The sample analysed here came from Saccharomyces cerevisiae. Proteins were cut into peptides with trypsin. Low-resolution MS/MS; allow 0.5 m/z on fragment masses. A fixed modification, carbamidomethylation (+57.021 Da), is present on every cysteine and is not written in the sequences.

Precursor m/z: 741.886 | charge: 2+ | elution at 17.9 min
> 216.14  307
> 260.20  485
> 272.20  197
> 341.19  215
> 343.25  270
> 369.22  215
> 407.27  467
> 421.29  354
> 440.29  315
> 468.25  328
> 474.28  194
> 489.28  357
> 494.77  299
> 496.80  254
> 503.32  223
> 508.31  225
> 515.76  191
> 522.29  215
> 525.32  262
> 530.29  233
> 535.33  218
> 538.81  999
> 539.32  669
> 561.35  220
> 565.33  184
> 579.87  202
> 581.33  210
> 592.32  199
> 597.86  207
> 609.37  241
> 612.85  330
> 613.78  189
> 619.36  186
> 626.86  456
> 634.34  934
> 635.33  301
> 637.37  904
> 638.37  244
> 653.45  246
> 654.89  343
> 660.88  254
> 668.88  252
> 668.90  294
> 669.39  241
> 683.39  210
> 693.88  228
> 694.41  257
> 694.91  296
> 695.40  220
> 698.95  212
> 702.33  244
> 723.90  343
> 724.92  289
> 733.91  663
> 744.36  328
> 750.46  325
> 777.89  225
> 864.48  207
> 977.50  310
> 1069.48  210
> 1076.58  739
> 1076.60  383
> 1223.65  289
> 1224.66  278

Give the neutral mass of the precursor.
1481.757 Da, i.e. (m/z − 1.00728) × 2.

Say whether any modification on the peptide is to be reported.
Nope.

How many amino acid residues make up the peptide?
A total of 13 residues.

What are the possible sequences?
1. IHGISEPENVFIQ	probable, 90%

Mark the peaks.
b10²⁺ 538.81; b6 637.37; b10 1076.58; y2 260.20; y3 407.27; b9²⁺ or y4-NH3 489.28; b4 421.29; b9 977.50; b12²⁺ 668.90; b11 1223.65; b11 13C 1224.66; b6 13C 638.37; a6 609.37; b5 508.31; b6-H2O 619.36

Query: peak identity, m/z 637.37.
m/z 637.37 is b6: the first 6 residues (IHGISE), charge 1+.

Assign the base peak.
You are looking at b10²⁺ at m/z 538.81, which corresponds to the first 10 residues (IHGISEPENV), charge 2+.

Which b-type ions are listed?
b4, b5, b6, b9, b10, b11 and b12.